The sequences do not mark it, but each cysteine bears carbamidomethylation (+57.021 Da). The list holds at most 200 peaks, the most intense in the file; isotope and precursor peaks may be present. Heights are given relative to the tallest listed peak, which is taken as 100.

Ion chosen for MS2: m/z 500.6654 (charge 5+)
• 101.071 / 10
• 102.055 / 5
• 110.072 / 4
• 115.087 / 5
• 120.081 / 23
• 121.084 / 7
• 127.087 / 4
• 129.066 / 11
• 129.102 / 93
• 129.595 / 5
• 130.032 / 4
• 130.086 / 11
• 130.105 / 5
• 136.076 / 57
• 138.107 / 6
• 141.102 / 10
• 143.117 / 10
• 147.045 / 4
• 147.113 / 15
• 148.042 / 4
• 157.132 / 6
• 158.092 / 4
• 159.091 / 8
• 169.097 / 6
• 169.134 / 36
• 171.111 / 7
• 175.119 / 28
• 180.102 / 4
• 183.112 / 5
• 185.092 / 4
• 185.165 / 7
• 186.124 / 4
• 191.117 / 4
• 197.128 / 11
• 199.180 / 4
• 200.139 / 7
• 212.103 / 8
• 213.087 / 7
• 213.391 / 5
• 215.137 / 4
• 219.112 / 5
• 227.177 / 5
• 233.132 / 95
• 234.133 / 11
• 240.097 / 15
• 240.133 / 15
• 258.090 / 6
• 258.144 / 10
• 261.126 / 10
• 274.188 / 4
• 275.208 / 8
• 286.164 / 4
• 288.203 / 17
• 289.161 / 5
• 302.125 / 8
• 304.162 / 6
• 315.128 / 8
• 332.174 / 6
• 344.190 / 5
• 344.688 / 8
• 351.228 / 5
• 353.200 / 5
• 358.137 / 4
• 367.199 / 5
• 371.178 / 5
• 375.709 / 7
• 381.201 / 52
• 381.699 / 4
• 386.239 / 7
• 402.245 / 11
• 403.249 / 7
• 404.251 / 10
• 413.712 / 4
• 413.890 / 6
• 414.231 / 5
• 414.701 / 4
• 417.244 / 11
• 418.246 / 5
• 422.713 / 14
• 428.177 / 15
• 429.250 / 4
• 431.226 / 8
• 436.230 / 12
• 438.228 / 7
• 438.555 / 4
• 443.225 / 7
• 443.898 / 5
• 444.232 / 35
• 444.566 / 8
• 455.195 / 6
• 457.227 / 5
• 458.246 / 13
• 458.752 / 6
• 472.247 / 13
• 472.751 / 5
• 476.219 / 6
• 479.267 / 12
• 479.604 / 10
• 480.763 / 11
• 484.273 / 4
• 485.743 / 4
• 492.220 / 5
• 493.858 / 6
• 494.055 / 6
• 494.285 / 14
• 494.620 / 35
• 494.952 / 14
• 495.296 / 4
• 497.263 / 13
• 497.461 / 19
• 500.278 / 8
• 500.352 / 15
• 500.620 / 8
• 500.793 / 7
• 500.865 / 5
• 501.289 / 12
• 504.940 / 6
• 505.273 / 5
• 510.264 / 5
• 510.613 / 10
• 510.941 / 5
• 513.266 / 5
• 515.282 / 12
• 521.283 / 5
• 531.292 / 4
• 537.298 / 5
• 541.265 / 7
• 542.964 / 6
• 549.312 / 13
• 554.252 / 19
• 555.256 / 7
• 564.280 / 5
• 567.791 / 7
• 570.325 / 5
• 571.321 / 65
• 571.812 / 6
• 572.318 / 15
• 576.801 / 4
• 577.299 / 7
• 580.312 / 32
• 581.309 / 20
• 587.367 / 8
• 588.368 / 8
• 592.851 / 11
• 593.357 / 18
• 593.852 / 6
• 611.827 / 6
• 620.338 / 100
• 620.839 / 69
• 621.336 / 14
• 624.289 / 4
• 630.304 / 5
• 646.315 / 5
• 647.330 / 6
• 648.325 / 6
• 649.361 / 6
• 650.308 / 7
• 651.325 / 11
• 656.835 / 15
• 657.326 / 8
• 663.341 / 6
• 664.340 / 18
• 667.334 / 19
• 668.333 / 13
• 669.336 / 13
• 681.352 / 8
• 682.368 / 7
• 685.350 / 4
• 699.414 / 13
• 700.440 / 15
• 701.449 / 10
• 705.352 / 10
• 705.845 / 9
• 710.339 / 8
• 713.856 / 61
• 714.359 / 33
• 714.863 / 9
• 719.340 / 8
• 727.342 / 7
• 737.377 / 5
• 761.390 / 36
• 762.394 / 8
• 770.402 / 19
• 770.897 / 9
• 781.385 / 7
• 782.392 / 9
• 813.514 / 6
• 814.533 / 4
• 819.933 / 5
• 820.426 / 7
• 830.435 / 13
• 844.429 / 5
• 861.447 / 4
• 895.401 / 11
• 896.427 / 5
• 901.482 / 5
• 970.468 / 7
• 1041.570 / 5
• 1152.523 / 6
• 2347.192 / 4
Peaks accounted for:
mz,ion
129.102,y1-H2O
713.856,y11^2
136.076,Y immonium
761.390,y12-H2O^2
714.359,y11^2+i
497.461,parent-NH3^5+i
770.402,y12^2
656.835,y10^2
240.133,b2-H2O
147.113,y1
422.713,b7-NH3^2
472.247,b8-NH3^2
497.263,parent-NH3^5
515.282,y4-NH3
130.086,y1-NH3
480.763,b8^2
101.071,Q immonium
705.352,y17^3
510.613,b12^3
404.251,y3
258.144,b2
770.897,y12^2+i
714.863,y11^2+2i
275.208,y2
159.091,W immonium
431.226,b7^2
970.468,y8
386.239,b3
438.228,y10^3
648.325,y10-NH3^2
647.330,y5
542.964,b13^3
138.107,y2^2
367.199,b6^2
472.751,b8-NH3^2+i
457.227,internal NWR
844.429,b7-NH3
102.055,E immonium
129.595,y2-NH3^2
570.325,b5
819.933,y13^2
537.298,b9^2
630.304,y5-NH3
861.447,b7
485.743,y8^2
Leading candidate: KEKPSYQVINWRPPEDQEKK (0.99)
Formula: C112H175N31O34
Theoretical neutral mass: 2498.2918 Da
Intensity explained: 27%
Neutral mass: 2498.291 Da
Order not shown by the fragments: K1-E2, P4-S5, W11-R12, P14-E15, D16-Q17

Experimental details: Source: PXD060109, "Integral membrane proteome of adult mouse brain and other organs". This sample is of Mus musculus origin. Sample conditions: genotype: wild type; material: kidney; extract: integral membrane fraction (carbonate-extracted); time: adult. Proteolysis: trypsin.